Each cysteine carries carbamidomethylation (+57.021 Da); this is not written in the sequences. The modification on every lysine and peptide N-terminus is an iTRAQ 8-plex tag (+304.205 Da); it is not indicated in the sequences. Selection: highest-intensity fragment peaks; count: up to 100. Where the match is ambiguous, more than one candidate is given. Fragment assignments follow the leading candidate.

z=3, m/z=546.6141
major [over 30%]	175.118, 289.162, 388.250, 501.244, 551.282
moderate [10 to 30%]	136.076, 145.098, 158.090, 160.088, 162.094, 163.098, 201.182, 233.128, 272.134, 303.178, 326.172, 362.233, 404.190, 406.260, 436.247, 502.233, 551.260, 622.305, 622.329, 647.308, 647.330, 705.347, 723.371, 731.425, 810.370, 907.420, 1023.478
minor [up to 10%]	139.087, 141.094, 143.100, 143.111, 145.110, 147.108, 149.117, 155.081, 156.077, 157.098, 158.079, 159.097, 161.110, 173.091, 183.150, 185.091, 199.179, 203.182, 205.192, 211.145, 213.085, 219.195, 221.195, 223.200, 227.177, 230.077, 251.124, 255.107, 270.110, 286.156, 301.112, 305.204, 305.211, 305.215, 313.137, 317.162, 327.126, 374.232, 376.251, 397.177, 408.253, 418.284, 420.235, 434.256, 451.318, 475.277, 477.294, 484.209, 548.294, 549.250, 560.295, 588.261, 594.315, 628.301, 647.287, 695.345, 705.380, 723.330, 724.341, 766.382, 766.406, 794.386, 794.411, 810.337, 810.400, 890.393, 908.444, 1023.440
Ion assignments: 175.118 -> y_1 | 303.178 -> y_2 | 647.308 -> y_5 | 810.370 -> y_6 | 907.420 -> y_7 | 406.260 -> b_1 | 731.425 -> b_4 | 158.090 -> y_1-NH3 | 286.156 -> y_2-NH3 | 272.134 -> y_4-NH3^2 | 397.177 -> y_6-NH3^2 | 890.393 -> y_7-NH3 | 136.076 -> immonium Y | 305.211 -> cleaved tag
Potential peptides:
#1 TPLDPYSQEQR | 99%
Modifications: only the fixed ones; Elemental formula: C64[13C]7H112N19[15N]O24; Precursor error: -9.7 ppm; Bond coverage: 6 of 10; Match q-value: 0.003; Protein: ELMO domain-containing protein (ELMO3, A0ABI7W8N7); Order not shown by the fragments: P2-D4, S7-E9

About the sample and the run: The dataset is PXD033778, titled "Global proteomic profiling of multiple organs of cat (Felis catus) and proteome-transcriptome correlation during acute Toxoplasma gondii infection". This sample is of Felis catus origin. The sample: time: 7 days post-infection. The digesting enzyme was trypsin. Measurements were performed with TripleTOF 5600 as the instrument.